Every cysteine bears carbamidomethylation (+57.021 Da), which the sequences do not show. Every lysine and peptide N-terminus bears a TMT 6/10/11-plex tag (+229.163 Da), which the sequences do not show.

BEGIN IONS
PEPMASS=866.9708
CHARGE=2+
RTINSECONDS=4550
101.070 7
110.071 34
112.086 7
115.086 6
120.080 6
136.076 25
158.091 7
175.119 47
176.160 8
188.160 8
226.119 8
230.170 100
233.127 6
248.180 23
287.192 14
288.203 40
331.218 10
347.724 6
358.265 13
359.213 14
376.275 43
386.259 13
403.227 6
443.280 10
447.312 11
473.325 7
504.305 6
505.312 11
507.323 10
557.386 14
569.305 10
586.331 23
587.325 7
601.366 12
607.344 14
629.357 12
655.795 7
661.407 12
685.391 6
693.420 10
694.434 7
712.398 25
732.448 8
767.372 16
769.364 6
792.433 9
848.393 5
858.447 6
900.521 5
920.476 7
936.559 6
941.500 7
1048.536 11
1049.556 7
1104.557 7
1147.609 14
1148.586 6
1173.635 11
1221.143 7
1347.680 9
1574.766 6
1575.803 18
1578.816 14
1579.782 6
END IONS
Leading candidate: GVGWYQQVPGSGLR [very strong, 99%]
Mods: only the fixed ones | Elemental formula: C76[13C]4H122N21[15N]O21 | Calculated monoisotopic mass: 1731.9259 Da | Mass error: +0.6 ppm | Intensity explained: 47% | Bonds covered: 10 of 13 | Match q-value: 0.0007 | Peptide ends: one end was not made by the enzyme
Explained peaks: {"y1": 175.119, "y2": 288.203, "y6": 586.331, "y7": 685.391, "y12": 1347.680, "b1": 287.192, "b2": 386.259, "b3": 443.280, "b4": 629.357, "b5": 792.433, "b6": 920.476, "b7": 1048.536, "b8": 1147.609, "y1-NH3": 158.091, "y6-NH3": 569.305, "a2": 358.265, "a4": 601.366, "prec-NH3^2": 858.447, "Q immonium": 101.070, "R-NH3 immonium": 112.086, "Y immonium": 136.076, "cleaved tag": 230.170}

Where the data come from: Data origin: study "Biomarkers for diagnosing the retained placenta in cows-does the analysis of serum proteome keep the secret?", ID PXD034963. The sample was sourced from Bos taurus. Sample conditions: material: serum; time: 12-24 h after calving; mixed groups: retained placenta and physiologic puerperium samples plus pooled internal standard. Digestion of the proteins employed trypsin. These spectra were measured on Q Exactive.